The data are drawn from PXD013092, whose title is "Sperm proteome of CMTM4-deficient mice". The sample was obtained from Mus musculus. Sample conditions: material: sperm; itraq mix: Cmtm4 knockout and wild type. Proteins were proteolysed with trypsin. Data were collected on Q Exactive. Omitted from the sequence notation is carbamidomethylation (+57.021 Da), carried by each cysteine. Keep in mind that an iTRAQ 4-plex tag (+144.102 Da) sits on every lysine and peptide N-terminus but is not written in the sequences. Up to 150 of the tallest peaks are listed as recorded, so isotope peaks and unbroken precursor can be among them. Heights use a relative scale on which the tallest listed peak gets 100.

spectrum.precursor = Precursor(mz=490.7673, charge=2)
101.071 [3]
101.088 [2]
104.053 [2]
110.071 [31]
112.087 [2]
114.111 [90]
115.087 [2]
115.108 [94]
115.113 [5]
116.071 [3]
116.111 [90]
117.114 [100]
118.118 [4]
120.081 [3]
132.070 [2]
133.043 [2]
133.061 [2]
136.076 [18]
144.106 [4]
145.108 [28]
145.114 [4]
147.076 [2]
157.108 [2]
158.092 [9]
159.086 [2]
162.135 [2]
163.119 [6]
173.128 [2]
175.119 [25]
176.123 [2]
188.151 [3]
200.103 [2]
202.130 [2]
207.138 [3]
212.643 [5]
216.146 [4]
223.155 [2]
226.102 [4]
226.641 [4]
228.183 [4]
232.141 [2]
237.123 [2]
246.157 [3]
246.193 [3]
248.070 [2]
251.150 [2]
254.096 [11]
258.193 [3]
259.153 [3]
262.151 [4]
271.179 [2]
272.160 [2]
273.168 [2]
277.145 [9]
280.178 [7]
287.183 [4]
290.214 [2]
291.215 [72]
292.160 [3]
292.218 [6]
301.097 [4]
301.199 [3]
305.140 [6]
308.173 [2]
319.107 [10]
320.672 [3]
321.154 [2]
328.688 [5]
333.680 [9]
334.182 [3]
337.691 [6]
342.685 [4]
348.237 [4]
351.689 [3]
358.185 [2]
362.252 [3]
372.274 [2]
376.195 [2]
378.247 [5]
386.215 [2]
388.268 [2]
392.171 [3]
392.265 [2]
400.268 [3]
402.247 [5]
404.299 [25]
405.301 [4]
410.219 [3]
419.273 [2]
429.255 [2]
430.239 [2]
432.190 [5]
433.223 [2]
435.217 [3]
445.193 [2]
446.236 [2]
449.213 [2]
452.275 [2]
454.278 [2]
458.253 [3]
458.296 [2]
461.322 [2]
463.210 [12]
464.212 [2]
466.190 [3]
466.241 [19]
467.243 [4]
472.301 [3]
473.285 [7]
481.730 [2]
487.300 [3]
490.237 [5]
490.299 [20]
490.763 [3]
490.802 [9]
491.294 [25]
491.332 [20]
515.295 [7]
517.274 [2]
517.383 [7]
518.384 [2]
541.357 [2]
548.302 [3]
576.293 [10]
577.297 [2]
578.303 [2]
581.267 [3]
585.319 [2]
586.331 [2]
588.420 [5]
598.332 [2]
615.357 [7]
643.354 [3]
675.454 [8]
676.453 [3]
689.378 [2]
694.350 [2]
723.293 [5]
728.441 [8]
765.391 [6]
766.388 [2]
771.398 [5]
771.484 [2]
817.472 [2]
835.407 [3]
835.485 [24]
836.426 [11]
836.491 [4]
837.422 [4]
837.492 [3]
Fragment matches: reporter ion (117.114), reporter ion (115.108), reporter ion (114.111), reporter ion (116.111), tag ion (145.108), y(1) (175.119), y(4) (466.241), imm. Y (136.076), y(1)-NH3 (158.092), b(4) (515.295), a(6) (615.357), y(7) (765.391), reporter ion (115.113), b(2) (287.183), y(4) isotope (467.243), b(1) (216.146), reporter ion isotope (118.118), a(4) (487.300), b(6) (643.354), b(3) (400.268), y(5) (581.267), a(1) (188.151), y(2)-NH3 (321.154), imm. R-NH3 (112.087), y(1) isotope (176.123), b(5) (586.331), y(7) isotope (766.388), a(3) (372.274), y(6) (694.350), y(4)-NH3 (449.213), y(1)-H2O (157.108)
First choice: AAIDAGYR
Est. probability: 0.99
Modified residues: only the fixed ones | Precursor mass error: -0.8 ppm | Share of listed intensity explained: 47% | Bond coverage: 7 of 7 | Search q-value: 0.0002 | Precursor neutral mass: 979.520 Da